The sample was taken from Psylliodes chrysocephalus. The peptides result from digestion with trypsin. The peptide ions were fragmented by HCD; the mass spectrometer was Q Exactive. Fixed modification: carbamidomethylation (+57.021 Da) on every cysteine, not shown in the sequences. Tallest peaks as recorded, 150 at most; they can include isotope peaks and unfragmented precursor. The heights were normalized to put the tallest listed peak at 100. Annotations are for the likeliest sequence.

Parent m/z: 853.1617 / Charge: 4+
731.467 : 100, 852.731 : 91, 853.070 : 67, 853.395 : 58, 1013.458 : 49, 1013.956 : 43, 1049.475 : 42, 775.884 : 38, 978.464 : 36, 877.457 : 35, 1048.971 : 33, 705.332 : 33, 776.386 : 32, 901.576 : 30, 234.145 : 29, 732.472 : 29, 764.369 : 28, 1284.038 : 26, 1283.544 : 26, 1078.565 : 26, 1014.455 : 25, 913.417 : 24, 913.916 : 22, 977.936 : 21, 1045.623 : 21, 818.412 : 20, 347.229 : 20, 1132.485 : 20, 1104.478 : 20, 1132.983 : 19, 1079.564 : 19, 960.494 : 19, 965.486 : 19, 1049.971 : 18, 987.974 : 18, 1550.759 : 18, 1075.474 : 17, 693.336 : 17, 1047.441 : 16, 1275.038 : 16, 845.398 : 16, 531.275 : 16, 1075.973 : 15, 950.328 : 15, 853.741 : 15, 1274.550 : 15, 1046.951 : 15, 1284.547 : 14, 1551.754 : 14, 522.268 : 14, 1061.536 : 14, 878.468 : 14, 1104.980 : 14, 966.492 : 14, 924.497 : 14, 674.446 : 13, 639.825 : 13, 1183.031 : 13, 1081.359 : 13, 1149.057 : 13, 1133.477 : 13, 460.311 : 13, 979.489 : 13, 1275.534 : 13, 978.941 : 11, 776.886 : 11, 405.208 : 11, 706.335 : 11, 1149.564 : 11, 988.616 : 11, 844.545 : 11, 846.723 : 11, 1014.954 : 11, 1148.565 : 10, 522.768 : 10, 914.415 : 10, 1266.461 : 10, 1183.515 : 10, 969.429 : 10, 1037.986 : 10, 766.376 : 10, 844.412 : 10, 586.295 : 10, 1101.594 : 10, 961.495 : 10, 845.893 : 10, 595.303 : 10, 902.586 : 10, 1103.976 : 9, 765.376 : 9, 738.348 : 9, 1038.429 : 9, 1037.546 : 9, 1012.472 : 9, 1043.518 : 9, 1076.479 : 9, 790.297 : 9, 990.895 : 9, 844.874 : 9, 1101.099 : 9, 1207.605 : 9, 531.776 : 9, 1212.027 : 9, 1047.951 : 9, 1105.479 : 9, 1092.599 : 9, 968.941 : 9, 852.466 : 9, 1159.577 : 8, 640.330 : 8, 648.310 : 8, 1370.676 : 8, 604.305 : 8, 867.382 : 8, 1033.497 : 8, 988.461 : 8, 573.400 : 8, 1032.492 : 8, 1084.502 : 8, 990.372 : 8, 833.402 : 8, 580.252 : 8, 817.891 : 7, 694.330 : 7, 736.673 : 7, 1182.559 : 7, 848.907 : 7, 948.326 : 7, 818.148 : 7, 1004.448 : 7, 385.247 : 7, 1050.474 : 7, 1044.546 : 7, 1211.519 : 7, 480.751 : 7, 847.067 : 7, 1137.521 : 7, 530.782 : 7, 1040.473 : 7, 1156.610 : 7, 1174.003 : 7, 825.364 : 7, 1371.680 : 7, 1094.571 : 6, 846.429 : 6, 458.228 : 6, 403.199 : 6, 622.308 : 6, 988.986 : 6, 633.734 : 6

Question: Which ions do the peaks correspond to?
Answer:
234.145	y2 +SK
347.229	y3 +I
460.311	y4 +L
573.400	y5 +L
674.446	y6 +T
731.467	y7 +G
844.545	y8 +L
901.576	y9 +G
988.616	y10 +S
1045.623	y11 +G
1101.099	y23^2
458.228	b4
790.297	b7 +GCD
950.328	b8 +C
1081.359	b9 +M
1266.461	b11 +QG
633.734	b11^2
1046.951	b18^2
1075.474	b19^2 +G
1103.976	b20^2 +G
1132.485	b21^2 +G
1211.519	b23^2 +TG
1283.544	b25^2 +SG
1092.599	y23-NH3^2
1156.610	y24-NH3^2
1038.429	b18-NH3^2
1174.003	b22-H2O^2
1274.550	b25-H2O^2
848.907	parent-NH3^4
385.247	int LGTL
732.472	y7+i
902.586	y9+i
1075.973	b19^2+i
1076.479	b19^2+2i
1101.594	y23^2+i
1104.478	b20^2+i
1104.980	b20^2+2i
1105.479	b20^2+3i
1132.983	b21^2+i
1133.477	b21^2+2i
1212.027	b23^2+i
1284.038	b25^2+i
1284.547	b25^2+2i

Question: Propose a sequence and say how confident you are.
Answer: KEAEGCDCMQGFQLTHSLGGGTGSGLGTLLISK
Certainty: secure

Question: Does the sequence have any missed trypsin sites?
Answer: 1 missed: after K1.

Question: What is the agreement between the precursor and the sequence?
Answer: Referenced to the computed m/z of 853.1601, the error is +1.9 ppm.

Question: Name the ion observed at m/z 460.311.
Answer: The peak at m/z 460.311 is assigned to y4, which represents the last 4 residues (LISK), charge 1+.